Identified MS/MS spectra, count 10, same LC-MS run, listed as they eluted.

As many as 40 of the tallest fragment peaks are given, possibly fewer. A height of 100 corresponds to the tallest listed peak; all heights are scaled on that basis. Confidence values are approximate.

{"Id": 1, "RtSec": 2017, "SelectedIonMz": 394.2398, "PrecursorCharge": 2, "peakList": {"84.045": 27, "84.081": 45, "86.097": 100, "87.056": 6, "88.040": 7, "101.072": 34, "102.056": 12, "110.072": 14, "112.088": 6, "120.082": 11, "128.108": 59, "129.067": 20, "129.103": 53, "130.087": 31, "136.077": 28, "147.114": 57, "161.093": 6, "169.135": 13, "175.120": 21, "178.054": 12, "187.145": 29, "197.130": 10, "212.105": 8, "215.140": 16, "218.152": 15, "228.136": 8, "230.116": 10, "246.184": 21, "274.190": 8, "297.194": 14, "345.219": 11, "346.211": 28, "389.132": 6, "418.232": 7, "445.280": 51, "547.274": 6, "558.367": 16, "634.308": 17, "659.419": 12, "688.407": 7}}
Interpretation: GATIVGAAK
Assignment confidence: 99%
Not ruled out: none
Mods: none
Matched intensity: 63%
Bonds covered: 6 of 8
Order not shown by the fragments: G1-A2, G6-A7
Matched peaks: 147.114 -> y1; 218.152 -> y2; 346.211 -> y4; 445.280 -> y5; 558.367 -> y6; 659.419 -> y7; 129.067 -> b2; 230.116 -> b3; 129.103 -> y1-H2O; 130.087 -> y1-NH3; 212.105 -> b3-H2O; 101.072 -> a2; 187.145 -> internal-TI-CO; 197.130 -> internal-TI-H2O; 215.140 -> internal-TI; 228.136 -> internal-VGA; 84.081 -> imm. K-NH3; 86.097 -> imm. L/I

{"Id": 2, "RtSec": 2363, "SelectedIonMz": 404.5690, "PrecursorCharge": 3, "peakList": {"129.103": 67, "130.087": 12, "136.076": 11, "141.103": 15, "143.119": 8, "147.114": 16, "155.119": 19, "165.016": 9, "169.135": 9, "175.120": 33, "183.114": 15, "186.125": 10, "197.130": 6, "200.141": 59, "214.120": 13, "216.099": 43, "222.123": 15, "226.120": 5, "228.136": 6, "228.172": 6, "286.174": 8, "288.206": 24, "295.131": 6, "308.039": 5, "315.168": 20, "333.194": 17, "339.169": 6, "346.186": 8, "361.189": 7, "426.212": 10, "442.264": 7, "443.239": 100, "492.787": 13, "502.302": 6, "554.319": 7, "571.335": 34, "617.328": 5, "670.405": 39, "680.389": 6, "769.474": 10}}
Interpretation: NITNVVKPGNR
Assignment confidence: 99%
Not ruled out: none
Mods: none
Matched intensity: 61%
Bonds covered: 8 of 10
Order not shown by the fragments: N1-I2, G9-N10
Matched peaks: 175.120 -> y1; 346.186 -> y3; 443.239 -> y4; 222.123 -> y4^2; 571.335 -> y5; 286.174 -> y5^2; 670.405 -> y6; 769.474 -> y7; 442.264 -> y8^2; 492.787 -> y9^2; 228.136 -> b2; 426.212 -> y4-NH3; 200.141 -> a2; 186.125 -> internal-NV-CO; 214.120 -> internal-NV; 216.099 -> internal-TN; 228.172 -> internal-VK; 315.168 -> internal-TNV

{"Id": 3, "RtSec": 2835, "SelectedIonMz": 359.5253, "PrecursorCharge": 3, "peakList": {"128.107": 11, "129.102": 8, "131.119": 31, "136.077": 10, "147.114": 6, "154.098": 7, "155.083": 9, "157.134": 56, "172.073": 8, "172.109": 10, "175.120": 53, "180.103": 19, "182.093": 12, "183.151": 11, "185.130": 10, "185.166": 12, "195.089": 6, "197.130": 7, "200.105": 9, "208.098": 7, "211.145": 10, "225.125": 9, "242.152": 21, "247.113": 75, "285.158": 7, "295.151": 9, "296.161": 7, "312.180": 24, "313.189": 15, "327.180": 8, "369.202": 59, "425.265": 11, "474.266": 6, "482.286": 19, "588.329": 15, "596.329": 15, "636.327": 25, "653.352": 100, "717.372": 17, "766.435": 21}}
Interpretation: VLM(ox)EYIHR
Assignment confidence: 99%
Not ruled out: none
Mods: oxidation on M3
Matched intensity: 20%
Bonds covered: 5 of 7
Order not shown by the fragments: V1-M3
Matched peaks: 175.120 -> y1; 312.180 -> y2; 425.265 -> y3; 588.329 -> y4; 717.372 -> y5; 295.151 -> y2-NH3; 185.166 -> a2; 136.077 -> imm. Y

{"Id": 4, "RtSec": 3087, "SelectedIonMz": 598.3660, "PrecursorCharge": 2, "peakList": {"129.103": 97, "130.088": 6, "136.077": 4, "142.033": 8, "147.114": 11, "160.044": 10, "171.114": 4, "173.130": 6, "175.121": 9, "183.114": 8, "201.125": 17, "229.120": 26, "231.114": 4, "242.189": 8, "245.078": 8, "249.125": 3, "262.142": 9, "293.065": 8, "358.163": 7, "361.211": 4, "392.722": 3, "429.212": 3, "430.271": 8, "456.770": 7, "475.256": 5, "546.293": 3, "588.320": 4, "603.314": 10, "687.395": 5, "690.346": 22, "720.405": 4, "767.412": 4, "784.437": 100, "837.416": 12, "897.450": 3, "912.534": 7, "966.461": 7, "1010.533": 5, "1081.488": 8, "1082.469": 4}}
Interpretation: LGLKPVQGVER
Assignment confidence: 98%
Not ruled out: none
Mods: none
Matched intensity: 29%
Bonds covered: 5 of 10
Order not shown by the fragments: L1-G2, P5-V6, Q7-E10
Matched peaks: 175.121 -> y1; 588.320 -> y5; 784.437 -> y7; 392.722 -> y7^2; 912.534 -> y8; 456.770 -> y8^2; 171.114 -> b2; 767.412 -> y7-NH3
Likely interfering peptide: LDEFSGANVDK (2+, m/z 597.79): 147.114 -> y1; 229.120 -> b2; 262.142 -> y2; 358.163 -> b3; 361.211 -> y3; 475.256 -> y4; 546.293 -> y5; 603.314 -> y6; 690.346 -> y7; 837.416 -> y8; 966.461 -> y9; 1081.488 -> y10

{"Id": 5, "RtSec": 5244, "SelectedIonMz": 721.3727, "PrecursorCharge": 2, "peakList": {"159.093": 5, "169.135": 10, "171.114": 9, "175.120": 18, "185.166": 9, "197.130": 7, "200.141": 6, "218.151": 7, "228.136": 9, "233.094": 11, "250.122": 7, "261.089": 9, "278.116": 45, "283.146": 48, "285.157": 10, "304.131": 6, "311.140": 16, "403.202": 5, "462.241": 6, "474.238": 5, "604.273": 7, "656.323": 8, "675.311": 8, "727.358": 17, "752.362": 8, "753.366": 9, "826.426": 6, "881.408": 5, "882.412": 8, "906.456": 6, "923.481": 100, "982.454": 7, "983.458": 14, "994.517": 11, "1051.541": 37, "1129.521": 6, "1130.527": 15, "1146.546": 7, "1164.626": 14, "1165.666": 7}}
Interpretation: YNLGAPVAGNFYR
Assignment confidence: 90%
Not ruled out: none
Mods: none
Matched intensity: 61%
Bonds covered: 8 of 12
Order not shown by the fragments: Y1-N2, G9-Y12
Matched peaks: 175.120 -> y1; 656.323 -> y5; 727.358 -> y6; 826.426 -> y7; 923.481 -> y8; 462.241 -> y8^2; 994.517 -> y9; 1051.541 -> y10; 1164.626 -> y11; 278.116 -> b2; 906.456 -> y8-NH3; 261.089 -> b2-NH3; 250.122 -> a2; 169.135 -> internal-PV-CO; 171.114 -> internal-LG; 197.130 -> internal-PV; 200.141 -> internal-NL-CO; 228.136 -> internal-NL; 285.157 -> internal-NLG
Likely interfering peptide: FYFTESANFDAK (2+, m/z 720.33): 218.151 -> y2; 311.140 -> b2; 752.362 -> y7; 881.408 -> y8; 982.454 -> y9; 1129.521 -> y10

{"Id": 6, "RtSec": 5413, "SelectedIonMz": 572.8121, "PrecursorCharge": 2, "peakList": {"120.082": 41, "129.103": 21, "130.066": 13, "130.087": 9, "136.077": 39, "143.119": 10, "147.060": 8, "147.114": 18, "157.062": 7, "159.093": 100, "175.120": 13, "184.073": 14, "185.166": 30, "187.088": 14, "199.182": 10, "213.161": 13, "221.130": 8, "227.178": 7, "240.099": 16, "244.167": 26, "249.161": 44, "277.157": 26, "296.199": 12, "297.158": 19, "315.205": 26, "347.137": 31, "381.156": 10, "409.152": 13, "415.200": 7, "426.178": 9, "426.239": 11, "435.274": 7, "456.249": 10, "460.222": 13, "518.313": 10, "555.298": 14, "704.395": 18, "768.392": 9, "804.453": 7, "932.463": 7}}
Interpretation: LVMTMLPDPK
Assignment confidence: 90%
Not ruled out: none
Mods: none
Matched intensity: 19%
Bonds covered: 4 of 9
Order not shown by the fragments: L1-V2, M3-L6, P7-D8
Matched peaks: 147.114 -> y1; 244.167 -> y2; 456.249 -> y4; 932.463 -> y8; 213.161 -> b2; 129.103 -> y1-H2O; 130.087 -> y1-NH3; 185.166 -> a2

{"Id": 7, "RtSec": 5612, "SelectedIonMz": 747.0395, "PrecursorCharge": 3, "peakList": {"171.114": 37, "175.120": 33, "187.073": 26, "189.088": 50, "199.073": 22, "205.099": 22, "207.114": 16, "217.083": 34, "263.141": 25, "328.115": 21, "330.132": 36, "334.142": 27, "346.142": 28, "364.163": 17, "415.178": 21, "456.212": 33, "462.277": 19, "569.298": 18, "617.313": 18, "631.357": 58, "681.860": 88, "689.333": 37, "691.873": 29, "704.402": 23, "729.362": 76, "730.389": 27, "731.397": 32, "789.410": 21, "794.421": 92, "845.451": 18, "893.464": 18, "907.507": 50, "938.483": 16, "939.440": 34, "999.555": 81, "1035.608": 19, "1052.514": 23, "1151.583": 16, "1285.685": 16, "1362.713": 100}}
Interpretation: DTFGELDVPDDKLYGAQTVR
Assignment confidence: 99%
Not ruled out: none
Mods: none
Matched intensity: 59%
Bonds covered: 10 of 19
Order not shown by the fragments: D1-T2, G4-E5, L6-D7, P9-D11, G15-V19
Matched peaks: 175.120 -> y1; 631.357 -> y6; 794.421 -> y7; 907.507 -> y8; 1035.608 -> y9; 1362.713 -> y12; 681.860 -> y12^2; 731.397 -> y13^2; 845.451 -> y15^2; 938.483 -> y17^2; 217.083 -> b2; 199.073 -> b2-H2O; 346.142 -> b3-H2O; 189.088 -> a2; 187.073 -> internal-GE; 205.099 -> internal-FG; 328.115 -> internal-PDD; 334.142 -> internal-FGE; 456.212 -> internal-PDDK; 462.277 -> internal-KLYG; 569.298 -> internal-PDDKL

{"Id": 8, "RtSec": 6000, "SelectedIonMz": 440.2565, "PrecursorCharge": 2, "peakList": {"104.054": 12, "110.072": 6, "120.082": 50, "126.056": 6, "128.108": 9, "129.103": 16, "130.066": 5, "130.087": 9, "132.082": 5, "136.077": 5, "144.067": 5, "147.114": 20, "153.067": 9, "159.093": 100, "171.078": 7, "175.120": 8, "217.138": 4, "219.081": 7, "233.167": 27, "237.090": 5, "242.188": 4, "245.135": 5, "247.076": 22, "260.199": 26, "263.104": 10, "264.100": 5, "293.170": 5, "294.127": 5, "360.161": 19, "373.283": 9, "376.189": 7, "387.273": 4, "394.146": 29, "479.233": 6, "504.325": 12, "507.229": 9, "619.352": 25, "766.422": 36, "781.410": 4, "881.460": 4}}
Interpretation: IFDMLLK
Assignment confidence: 99%
Not ruled out: none
Mods: none
Matched intensity: 65%
Bonds covered: 6 of 6
Order not shown by the fragments: none
Matched peaks: 147.114 -> y1; 260.199 -> y2; 373.283 -> y3; 504.325 -> y4; 619.352 -> y5; 766.422 -> y6; 376.189 -> b3; 507.229 -> b4; 129.103 -> y1-H2O; 130.087 -> y1-NH3; 242.188 -> y2-H2O; 233.167 -> a2; 479.233 -> a4; 217.138 -> internal-ML-CO; 219.081 -> internal-DM-CO; 245.135 -> internal-ML; 247.076 -> internal-DM; 263.104 -> internal-FD; 360.161 -> internal-DML; 394.146 -> internal-FDM; 104.054 -> imm. M; 120.082 -> imm. F

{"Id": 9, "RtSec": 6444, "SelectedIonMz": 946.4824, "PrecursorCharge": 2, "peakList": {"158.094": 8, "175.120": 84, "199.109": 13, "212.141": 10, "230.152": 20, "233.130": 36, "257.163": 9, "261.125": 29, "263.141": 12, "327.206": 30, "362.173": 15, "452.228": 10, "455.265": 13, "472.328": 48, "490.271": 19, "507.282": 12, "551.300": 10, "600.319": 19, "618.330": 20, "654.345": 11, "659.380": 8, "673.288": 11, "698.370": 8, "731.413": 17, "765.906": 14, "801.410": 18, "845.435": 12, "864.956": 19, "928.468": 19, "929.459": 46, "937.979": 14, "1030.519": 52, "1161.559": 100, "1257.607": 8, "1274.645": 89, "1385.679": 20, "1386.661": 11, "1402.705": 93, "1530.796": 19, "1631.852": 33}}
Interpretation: YPTKQIMTQFFNFAR
Assignment confidence: 99%
Not ruled out: none
Mods: none
Matched intensity: 79%
Bonds covered: 10 of 14
Order not shown by the fragments: T8-Q9, F11-A14
Matched peaks: 175.120 -> y1; 654.345 -> y5; 801.410 -> y6; 1030.519 -> y8; 1161.559 -> y9; 1274.645 -> y10; 1402.705 -> y11; 1530.796 -> y12; 765.906 -> y12^2; 1631.852 -> y13; 864.956 -> y14^2; 261.125 -> b2; 362.173 -> b3; 490.271 -> b4; 618.330 -> b5; 731.413 -> b6; 158.094 -> y1-NH3; 1257.607 -> y10-NH3; 600.319 -> b5-H2O; 845.435 -> b7-NH3; 233.130 -> a2; 937.979 -> parent-NH3^2; 199.109 -> internal-PT; 212.141 -> internal-TK-H2O; 230.152 -> internal-TK; 257.163 -> internal-KQ; 327.206 -> internal-PTK; 455.265 -> internal-PTKQ

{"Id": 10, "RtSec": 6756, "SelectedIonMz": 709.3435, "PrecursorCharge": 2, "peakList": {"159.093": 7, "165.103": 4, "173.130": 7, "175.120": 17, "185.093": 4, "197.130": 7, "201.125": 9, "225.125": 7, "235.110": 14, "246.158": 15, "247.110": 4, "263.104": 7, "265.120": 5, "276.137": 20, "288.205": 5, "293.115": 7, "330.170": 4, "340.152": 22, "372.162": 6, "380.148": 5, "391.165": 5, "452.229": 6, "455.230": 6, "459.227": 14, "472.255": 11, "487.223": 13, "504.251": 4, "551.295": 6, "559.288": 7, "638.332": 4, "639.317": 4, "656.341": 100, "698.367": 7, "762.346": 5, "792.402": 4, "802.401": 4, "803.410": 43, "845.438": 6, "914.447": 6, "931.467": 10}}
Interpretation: (pyro)-QLDFQFPSPEAR
Assignment confidence: 99%
Not ruled out: none
Mods: cyclisation to pyroglutamate on the N-terminus
Matched intensity: 78%
Bonds covered: 9 of 11
Order not shown by the fragments: Q1-L2, P9-E10
Matched peaks: 175.120 -> y1; 246.158 -> y2; 472.255 -> y4; 559.288 -> y5; 656.341 -> y6; 803.410 -> y7; 931.467 -> y8; 225.125 -> b2; 340.152 -> b3; 487.223 -> b4; 762.346 -> b6; 455.230 -> y4-NH3; 638.332 -> y6-H2O; 639.317 -> y6-NH3; 914.447 -> y8-NH3; 197.130 -> a2; 459.227 -> a4; 185.093 -> internal-PS; 235.110 -> internal-DF-CO; 263.104 -> internal-DF; 276.137 -> internal-FQ; 391.165 -> internal-DFQ; 504.251 -> internal-LDFQ

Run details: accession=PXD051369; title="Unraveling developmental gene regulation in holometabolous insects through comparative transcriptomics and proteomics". Taxonomy: Bombyx mori. Experimental condition: material: whole animal; time: egg, freshly laid (white); stage: egg. Protease used: trypsin. How were the spectra acquired? On Orbitrap Exploris 480, using HCD.